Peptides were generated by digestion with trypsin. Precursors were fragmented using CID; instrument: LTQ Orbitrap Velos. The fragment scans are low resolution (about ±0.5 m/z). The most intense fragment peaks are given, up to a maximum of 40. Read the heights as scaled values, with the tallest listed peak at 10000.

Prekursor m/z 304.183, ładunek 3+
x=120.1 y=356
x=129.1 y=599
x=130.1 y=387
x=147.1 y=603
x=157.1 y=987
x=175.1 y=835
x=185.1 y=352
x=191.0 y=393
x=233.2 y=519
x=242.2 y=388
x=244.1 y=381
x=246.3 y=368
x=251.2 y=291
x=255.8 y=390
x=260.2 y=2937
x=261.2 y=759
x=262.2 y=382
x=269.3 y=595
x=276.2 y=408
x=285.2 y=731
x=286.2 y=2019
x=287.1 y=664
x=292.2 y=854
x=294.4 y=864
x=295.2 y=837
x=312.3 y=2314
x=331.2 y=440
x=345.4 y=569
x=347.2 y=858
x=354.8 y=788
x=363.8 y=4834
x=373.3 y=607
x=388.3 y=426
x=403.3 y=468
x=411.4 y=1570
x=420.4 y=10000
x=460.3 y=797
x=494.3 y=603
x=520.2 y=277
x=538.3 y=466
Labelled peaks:
* 147.1 = y1
* 260.2 = y2
* 373.3 = y3
* 460.3 = y4
* 363.8 = y6++
* 420.4 = y7++
* 185.1 = b2
* 538.3 = b5
* 286.2 = y5-H2O++
* 411.4 = y7-H2O++
* 157.1 = a2
Plausible peptides: {"ALHESIIK": "firm"}
Formula: C41H71N11O12 | Calculated mass: 909.5284 Da | Explained intensity: 59% | Cleavages seen: 6 of 7 | Precursor neutral mass: 909.527 Da